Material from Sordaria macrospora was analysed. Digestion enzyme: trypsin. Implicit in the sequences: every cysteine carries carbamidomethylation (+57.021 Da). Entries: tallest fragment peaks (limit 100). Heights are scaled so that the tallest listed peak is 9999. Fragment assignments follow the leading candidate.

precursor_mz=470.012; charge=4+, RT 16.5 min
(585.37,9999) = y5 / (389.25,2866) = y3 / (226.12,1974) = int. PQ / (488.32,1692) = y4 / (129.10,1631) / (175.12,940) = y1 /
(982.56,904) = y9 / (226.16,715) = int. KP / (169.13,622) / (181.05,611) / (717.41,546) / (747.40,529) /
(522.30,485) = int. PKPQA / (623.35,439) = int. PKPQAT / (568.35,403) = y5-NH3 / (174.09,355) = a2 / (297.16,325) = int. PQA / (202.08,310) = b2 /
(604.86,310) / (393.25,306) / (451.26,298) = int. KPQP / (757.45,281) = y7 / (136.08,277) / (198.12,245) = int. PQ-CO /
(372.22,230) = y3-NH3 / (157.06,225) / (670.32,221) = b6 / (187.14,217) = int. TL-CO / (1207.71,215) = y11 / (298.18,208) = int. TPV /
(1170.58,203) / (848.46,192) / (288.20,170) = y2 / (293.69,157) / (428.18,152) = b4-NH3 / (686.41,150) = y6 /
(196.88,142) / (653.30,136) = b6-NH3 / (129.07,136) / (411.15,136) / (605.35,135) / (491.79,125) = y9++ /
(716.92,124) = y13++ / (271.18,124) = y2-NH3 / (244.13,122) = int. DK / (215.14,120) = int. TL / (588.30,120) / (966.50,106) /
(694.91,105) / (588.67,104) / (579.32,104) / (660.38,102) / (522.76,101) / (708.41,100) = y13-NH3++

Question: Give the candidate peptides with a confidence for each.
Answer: NSDKPQPKPQATPVTLR [99%]

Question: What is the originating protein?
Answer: NmrA-like domain-containing protein (SMACR_06926, A0A8S8ZX20), residues 283 to 299.

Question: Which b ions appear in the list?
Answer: b2 and b6.

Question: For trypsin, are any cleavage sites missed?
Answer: No.